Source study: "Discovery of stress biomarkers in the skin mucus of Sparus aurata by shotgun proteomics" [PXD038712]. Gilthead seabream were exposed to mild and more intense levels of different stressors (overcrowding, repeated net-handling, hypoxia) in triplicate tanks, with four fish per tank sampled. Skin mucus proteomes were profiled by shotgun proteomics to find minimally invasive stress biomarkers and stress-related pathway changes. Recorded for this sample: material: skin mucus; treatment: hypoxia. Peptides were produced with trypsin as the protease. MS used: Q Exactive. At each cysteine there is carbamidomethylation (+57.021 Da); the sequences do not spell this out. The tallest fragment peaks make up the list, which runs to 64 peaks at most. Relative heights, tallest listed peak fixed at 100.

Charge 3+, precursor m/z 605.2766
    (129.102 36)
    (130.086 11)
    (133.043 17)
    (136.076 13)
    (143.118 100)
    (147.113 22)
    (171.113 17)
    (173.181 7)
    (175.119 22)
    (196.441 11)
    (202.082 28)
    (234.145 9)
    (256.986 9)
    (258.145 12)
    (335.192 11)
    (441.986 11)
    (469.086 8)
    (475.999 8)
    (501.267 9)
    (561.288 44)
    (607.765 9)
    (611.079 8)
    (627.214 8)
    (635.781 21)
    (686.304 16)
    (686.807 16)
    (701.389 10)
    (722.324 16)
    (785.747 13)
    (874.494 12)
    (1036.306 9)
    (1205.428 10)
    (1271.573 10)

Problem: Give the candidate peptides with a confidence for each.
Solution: GISNATGGCCFKPETSK
P(correct): 99%
Alternative assignments: nothing close

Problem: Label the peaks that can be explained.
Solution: {"129.102": "y1-H2O", "130.086": "y1-NH3", "133.043": "imm C(cam)", "143.118": "a2", "147.113": "y1", "171.113": "b2", "202.082": "int. SN", "234.145": "y2", "258.145": "b3", "335.192": "y3", "561.288": "y5", "635.781": "y11 2+", "686.304": "y12 2+", "686.807": "y12 2+ 13C"}

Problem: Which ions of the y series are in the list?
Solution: y1, y2, y3, y5, y11 and y12.

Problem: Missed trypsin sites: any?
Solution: No, none.